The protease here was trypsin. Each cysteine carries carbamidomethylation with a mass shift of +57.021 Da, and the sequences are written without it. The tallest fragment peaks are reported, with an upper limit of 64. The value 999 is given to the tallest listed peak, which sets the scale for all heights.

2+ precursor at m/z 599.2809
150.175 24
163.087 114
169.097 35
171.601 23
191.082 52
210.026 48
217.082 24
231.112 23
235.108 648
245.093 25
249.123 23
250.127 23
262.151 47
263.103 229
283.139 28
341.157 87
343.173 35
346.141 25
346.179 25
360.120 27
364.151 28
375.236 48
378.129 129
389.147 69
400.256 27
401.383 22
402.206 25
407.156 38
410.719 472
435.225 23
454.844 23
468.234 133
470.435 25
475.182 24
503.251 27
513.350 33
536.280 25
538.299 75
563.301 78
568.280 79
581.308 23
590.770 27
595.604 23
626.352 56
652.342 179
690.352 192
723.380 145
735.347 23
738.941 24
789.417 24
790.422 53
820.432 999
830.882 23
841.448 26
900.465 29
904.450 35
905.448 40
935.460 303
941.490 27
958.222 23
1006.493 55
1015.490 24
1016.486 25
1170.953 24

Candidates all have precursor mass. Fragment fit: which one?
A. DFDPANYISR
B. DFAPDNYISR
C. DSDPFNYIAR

Answer: A (DFDPANYISR).

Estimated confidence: almost certain
Annotated peaks: 169.097: internal PA, 235.108: a2, 245.093: b2-H2O, 262.151: y2, 263.103: b2, 283.139: internal PAN, 360.120: b3-H2O, 375.236: y3, 378.129: b3, 402.206: y7-NH3(2+), 410.719: y7(2+), 468.234: y8(2+), 475.182: b4, 538.299: y4, 590.770: parent-NH3(2+), 652.342: y5, 723.380: y6, 820.432: y7, 935.460: y8